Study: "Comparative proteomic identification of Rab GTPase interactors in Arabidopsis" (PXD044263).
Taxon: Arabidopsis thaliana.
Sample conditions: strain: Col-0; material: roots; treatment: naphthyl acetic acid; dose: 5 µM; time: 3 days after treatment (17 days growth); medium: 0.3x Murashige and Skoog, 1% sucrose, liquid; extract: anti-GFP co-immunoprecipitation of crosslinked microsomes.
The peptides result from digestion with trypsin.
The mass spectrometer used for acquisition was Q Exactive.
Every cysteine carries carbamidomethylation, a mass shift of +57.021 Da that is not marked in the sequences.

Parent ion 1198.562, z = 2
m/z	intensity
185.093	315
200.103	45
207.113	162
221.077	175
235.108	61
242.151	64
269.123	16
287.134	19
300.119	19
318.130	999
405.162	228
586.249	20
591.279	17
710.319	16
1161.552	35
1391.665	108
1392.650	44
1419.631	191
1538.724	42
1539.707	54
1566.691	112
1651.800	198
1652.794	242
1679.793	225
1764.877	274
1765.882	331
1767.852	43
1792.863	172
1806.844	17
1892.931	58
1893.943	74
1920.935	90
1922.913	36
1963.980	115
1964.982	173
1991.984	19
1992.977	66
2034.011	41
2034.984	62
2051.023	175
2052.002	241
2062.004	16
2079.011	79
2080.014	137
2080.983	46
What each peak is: y2+ +SD 221.077; y3+ +P 318.130; y4+ +S 405.162; y12+ 1391.665; b2+ +SF 235.108; b5+ +ENL 591.279; b9+ 1161.552; b11+ +EE 1419.631; b11++ 710.319; b12+ +F 1566.691; b13+ +L 1679.793; b14+ +I 1792.863; b15+ +Q 1920.935; b16+ +A 1991.984; b17+ +S 2079.011; y3-H2O+ 300.119; y6-H2O+ 586.249; a2+ 207.113; a14+ 1764.877; a15+ 1892.931; a16+ 1963.980; internal SP 185.093; internal QA 200.103; internal IQ 242.151; internal QAS-H2O 269.123; internal QAS 287.134; a14+ isotope 1765.882; a15+ isotope 1893.943; a16+ isotope 1964.982; b17+ isotope 2080.014
Proposed sequence: SFENLNNWREEFLIQASPSD
ID confidence: 99%
Mods: none
Specificity: one end was not made by the enzyme